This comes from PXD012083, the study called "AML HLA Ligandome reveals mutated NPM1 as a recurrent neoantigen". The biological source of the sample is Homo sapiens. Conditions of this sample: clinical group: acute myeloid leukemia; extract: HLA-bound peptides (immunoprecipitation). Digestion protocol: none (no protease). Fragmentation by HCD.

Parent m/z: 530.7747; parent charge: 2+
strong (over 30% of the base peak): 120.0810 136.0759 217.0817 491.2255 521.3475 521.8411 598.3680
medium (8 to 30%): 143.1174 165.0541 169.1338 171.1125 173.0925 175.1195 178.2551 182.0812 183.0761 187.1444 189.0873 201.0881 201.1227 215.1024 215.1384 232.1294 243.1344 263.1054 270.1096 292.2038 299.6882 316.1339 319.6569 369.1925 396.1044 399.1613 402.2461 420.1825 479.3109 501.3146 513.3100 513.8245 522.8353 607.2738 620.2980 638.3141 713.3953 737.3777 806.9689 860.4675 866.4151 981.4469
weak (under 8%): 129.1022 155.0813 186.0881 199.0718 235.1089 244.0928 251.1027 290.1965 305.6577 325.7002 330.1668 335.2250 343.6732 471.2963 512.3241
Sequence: EAFDPVLNR, confident, 99%
Molecular formula: C47H73N13O15
Matched intensity: 29%
Backbone bonds with an ion: 6 of 8
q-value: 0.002
Protein match: Kelch-like protein 8 (KLHL8, Q9P2G9)
Residues: 572-580
Order taken from the database: E1-A2, L7-N8
Annotated peaks: immonium F at 120.08; a2 at 173.09; y1 at 175.12; b2-H2O at 183.08; b2 at 201.09; y5^2 at 299.69; y3 at 402.25; y4 at 501.31; y5 at 598.37; y6 at 713.40; y7 at 860.47